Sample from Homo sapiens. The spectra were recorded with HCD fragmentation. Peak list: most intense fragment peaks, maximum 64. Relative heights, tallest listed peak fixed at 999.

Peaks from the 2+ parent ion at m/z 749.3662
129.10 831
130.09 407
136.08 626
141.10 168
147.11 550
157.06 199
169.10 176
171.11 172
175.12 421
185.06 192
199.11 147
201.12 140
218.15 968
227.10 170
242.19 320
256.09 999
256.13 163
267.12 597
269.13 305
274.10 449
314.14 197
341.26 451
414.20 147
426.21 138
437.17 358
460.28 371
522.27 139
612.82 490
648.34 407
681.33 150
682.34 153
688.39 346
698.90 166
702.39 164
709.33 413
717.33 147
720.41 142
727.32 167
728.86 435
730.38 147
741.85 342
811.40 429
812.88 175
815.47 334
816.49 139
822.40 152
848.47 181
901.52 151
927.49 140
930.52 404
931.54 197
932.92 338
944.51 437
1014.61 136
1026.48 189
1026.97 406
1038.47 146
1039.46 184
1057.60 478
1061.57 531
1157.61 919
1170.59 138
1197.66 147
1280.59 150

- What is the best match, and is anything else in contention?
  1. DSAYMNKVELQ(+0.98)AK | 99%

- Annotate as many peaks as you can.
  129.10: y1-H2O, 130.09: y1-NH3, 136.08: Imm-Y, 147.11: y1, 185.06: b2-H2O, 201.12: y2-NH3, 218.15: y2, 256.09: b3-H2O, 274.10: b3, 437.17: b4, 460.28: y4, 612.82: y10++, 648.34: y11++, 688.39: y6, 816.49: y7, 930.52: y8, 1038.47: b9, 1061.57: y9, 1280.59: b11

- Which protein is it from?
  Keratin, type II cytoskeletal 3 (KRT3, P12035), residues 312 to 324.

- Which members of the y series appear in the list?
  y1, y2, y4, y6, y7, y8, y9, y10 and y11.